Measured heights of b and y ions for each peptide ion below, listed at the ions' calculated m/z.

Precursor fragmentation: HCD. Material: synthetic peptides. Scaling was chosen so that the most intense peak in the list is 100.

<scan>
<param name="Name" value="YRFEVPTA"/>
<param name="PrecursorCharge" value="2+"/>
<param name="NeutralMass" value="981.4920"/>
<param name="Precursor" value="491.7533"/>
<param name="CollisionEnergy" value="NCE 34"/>
<mz>596.283 695.351 288.155 191.103 320.172 298.645 396.706 893.452 467.240</mz>
<h>100.0 82.0 24.0 8.0 4.0 3.0 3.0 3.0 2.0</h>
<ann>"b4" "b5" "y3" "y2" "b2" "b4^2+" "b6^2+" "b7" "b3"</ann>
</scan>

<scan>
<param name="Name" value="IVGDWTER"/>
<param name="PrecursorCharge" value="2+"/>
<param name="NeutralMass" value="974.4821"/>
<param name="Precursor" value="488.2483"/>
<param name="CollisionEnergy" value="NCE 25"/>
<mz>763.337 213.160 862.405 591.289 431.706 706.315 270.181 385.208 405.209 175.119</mz>
<h>100.0 29.0 17.0 8.0 4.0 3.0 2.0 2.0 2.0 1.0</h>
<ann>"y6" "b2" "y7" "y4" "y7^2+" "y5" "b3" "b4" "y3" "y1"</ann>
</scan>

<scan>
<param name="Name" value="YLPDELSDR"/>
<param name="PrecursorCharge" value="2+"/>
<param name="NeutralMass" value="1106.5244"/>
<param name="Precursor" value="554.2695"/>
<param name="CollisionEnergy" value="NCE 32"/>
<mz>416.196 831.384 734.332 619.305 175.119 277.155 490.262 377.178 472.738 290.146</mz>
<h>100.0 92.0 30.0 28.0 11.0 11.0 10.0 9.0 2.0 1.0</h>
<ann>"y7^2+" "y7" "y6" "y5" "y1" "b2" "y4" "y3" "y8^2+" "y2"</ann>
</scan>

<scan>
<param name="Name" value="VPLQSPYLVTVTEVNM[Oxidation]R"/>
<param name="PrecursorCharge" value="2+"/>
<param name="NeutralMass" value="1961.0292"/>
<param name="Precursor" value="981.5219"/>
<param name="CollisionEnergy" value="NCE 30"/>
<mz>197.128 1437.741 965.472 525.303 438.271 1064.541 1524.773 765.356 310.213 864.424 535.266 931.988 1177.625 898.503 436.197 175.119 664.308 719.374 785.419 1340.688 997.572 1652.831 322.154 1765.915</mz>
<h>100.0 100.0 97.0 89.4 87.9 56.1 47.0 43.9 37.9 28.8 24.2 24.2 21.2 19.7 18.2 15.1 12.1 12.1 12.1 12.1 10.6 10.6 4.5 4.5</h>
<ann>"b2" "y12" "y8" "b5" "b4" "y9" "y13" "y6" "b3" "y7" "y4" "y16^2+" "y10" "b8" "y3" "y1" "y5" "y12^2+" "b7" "y11" "b9" "y14" "y2" "y15"</ann>
</scan>

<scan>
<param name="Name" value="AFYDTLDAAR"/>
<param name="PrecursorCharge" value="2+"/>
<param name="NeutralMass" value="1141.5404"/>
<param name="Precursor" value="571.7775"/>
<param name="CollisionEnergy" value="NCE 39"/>
<mz>317.193 646.352 761.379 924.442 175.119 432.220 219.113 545.304 246.156</mz>
<h>100.0 96.0 96.0 94.0 57.0 40.0 34.0 28.0 9.0</h>
<ann>"y3" "y6" "y7" "y8" "y1" "y4" "b2" "y5" "y2"</ann>
</scan>

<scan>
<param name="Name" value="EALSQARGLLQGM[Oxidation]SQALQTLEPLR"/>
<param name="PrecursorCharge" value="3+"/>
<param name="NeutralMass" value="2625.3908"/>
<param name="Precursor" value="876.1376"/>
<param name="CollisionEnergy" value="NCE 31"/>
<mz>385.256 1040.610 856.489 728.430 969.573 1039.589 514.298 1167.648 1168.668 201.087 175.119 627.382 926.505 1255.700 756.400 1157.121 1224.670 829.420 1459.757 612.838 314.171 1371.705 813.421 729.872 1213.663 686.356 730.382 794.412 1014.057 1049.576 1113.605 1458.737 463.756 520.298 584.328 600.299 1402.736 1587.816 1657.833 401.203 1226.647 1586.796 1770.917</mz>
<h>100.0 83.0 77.0 74.0 64.0 45.0 43.0 37.0 37.0 31.0 29.0 29.0 29.0 24.0 15.0 11.0 11.0 10.0 9.0 8.0 7.0 7.0 6.0 5.0 5.0 4.0 4.0 4.0 4.0 4.0 4.0 4.0 3.0 3.0 3.0 3.0 3.0 3.0 3.0 2.0 2.0 2.0 2.0</h>
<ann>"y3" "y9" "y7" "y6" "y8" "b10" "y4" "b11" "y10" "b2" "y1" "y5" "b9" "y11" "b7" "y21^2+" "b12" "b16^2+" "y13" "b12^2+" "b3" "b13" "b8" "b14^2+" "y22^2+" "b13^2+" "y13^2+" "y14^2+" "y18^2+" "y19^2+" "y20^2+" "b14" "b9^2+" "b10^2+" "b11^2+" "b6" "y12" "y14" "b16" "b4" "b23^2+" "b15" "b17"</ann>
</scan>

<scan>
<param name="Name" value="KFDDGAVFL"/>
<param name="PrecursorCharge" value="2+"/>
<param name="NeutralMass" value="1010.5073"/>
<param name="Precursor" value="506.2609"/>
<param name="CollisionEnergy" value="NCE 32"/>
<mz>733.352 279.170 132.102 506.297 634.283 880.420 391.198 276.171 506.225 563.246</mz>
<h>100.0 81.0 68.0 67.0 51.0 23.0 15.0 13.0 10.0 5.0</h>
<ann>"b7" "y2" "y1" "y5" "b6" "b8" "b3" "b2" "b4" "b5"</ann>
</scan>

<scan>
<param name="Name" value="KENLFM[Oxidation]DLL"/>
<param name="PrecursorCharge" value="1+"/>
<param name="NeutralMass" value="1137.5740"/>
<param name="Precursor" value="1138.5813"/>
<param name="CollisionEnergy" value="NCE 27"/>
<mz>1007.487 894.403 632.340 485.272 779.376 372.188 654.317 507.248 881.444 258.145 1010.486</mz>
<h>100.0 93.0 76.0 41.0 36.0 12.0 11.0 7.0 7.0 5.0 5.0</h>
<ann>"b8" "b7" "b5" "b4" "b6" "b3" "y5" "y4" "y7" "b2" "y8"</ann>
</scan>

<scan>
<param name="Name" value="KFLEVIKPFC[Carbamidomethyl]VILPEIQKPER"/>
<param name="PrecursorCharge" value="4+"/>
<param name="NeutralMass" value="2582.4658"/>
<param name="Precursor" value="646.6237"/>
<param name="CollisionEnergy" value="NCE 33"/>
<mz>498.777 996.547 401.214 657.368 529.309 770.452 730.450 175.119 385.730 555.319 276.171 575.983 737.928 681.386 863.471 617.366 1109.631 389.255 794.470 611.861 741.411 770.108 819.131 899.495 265.158 518.297 618.682 631.852 661.396 732.413 329.188 907.518 927.519 450.251 551.837 656.376 689.399 814.945 1222.715 984.061 1098.116</mz>
<h>100.0 75.9 61.1 38.9 37.0 29.6 25.9 24.1 22.2 22.2 20.4 20.4 16.7 14.8 14.8 13.0 13.0 11.1 11.1 9.3 9.3 9.3 9.3 9.3 7.4 7.4 7.4 7.4 7.4 7.4 5.6 5.6 5.6 3.7 3.7 3.7 3.7 3.7 3.7 1.9 1.9</h>
<ann>"y8^2+" "y8" "y3" "y5" "y4" "y6" "b6" "y1" "y6^2+" "y9^2+" "b2" "y14^3+" "b12^2+" "b11^2+" "y14^2+" "b5" "y9" "b3" "b13^2+" "y10^2+" "y12^2+" "y19^3+" "y20^3+" "y7" "y4^2+" "b4" "y15^3+" "b10^2+" "y11^2+" "y18^3+" "y5^2+" "b15^2+" "y15^2+" "y7^2+" "b9^2+" "y16^3+" "y17^3+" "y13^2+" "y10" "y16^2+" "y18^2+"</ann>
</scan>

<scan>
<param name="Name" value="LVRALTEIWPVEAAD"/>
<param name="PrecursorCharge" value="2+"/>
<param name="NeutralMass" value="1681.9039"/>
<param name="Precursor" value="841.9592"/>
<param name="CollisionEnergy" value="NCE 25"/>
<mz>1082.636 601.283 896.556 787.362 590.348 739.922 1278.757 704.403 405.162 541.821 783.472 1407.799 205.082 639.882 775.440 276.119 553.382 654.430 134.045 369.261 1478.837 448.782 900.446</mz>
<h>100.0 54.0 37.0 21.0 18.0 15.0 14.0 13.0 8.0 7.0 7.0 7.0 6.0 6.0 5.0 4.0 4.0 3.0 2.0 2.0 2.0 1.0 1.0</h>
<ann>"b9" "y6" "b8" "y7" "b10^2+" "b13^2+" "b11" "b12^2+" "y4" "b9^2+" "b7" "b12" "y2" "b11^2+" "b14^2+" "y3" "b5" "b6" "y1" "b3" "b13" "b8^2+" "y8"</ann>
</scan>

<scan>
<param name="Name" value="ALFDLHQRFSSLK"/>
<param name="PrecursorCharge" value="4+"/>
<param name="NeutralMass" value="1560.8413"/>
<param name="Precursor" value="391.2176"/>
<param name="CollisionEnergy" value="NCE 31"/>
<mz>615.833 501.778 558.320 147.113 689.367 459.914 433.248 185.128 865.489 334.854 372.549 260.197 410.891 737.430 434.261 347.229 581.329 608.317 1002.548 369.219</mz>
<h>100.0 89.0 71.0 49.0 31.0 29.0 27.0 22.0 21.0 16.0 15.0 12.0 10.0 10.0 9.0 7.0 6.0 6.0 5.0 4.0</h>
<ann>"y10^2+" "y8^2+" "y9^2+" "y1" "y11^2+" "y11^3+" "y7^2+" "b2" "y7" "y8^3+" "y9^3+" "y2" "y10^3+" "y6" "y4" "y3" "y5" "b10^2+" "y8" "y6^2+"</ann>
</scan>

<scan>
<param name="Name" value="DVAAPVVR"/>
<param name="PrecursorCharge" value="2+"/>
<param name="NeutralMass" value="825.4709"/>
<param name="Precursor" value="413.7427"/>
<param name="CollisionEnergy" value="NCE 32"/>
<mz>612.383 470.309 215.103 541.346 175.119 286.140 235.658 274.187 373.256</mz>
<h>100.0 50.0 37.8 25.6 24.4 17.1 8.5 3.7 3.7</h>
<ann>"y6" "y4" "b2" "y5" "y1" "b3" "y4^2+" "y2" "y3"</ann>
</scan>

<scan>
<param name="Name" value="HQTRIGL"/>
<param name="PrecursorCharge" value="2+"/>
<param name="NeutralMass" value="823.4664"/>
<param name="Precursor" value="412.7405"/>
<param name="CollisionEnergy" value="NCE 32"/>
<mz>687.415 559.356 266.125 262.140 132.102 189.123 347.193 458.309 302.207 367.172 523.274 693.379 318.682</mz>
<h>100.0 55.0 14.0 10.0 7.0 6.0 5.0 3.0 2.0 2.0 2.0 2.0 1.0</h>
<ann>"y6" "y5" "b2" "b4^2+" "y1" "y2" "b6^2+" "y4" "y3" "b3" "b4" "b6" "b5^2+"</ann>
</scan>

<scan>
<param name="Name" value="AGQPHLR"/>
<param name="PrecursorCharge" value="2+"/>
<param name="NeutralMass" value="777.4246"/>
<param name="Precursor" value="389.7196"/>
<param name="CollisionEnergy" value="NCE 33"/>
<mz>522.315 175.119 129.066 261.661 288.203 425.262 707.395 257.124</mz>
<h>100.0 41.0 17.0 14.0 13.0 13.0 5.0 3.0</h>
<ann>"y4" "y1" "b2" "y4^2+" "y2" "y3" "y6" "b3"</ann>
</scan>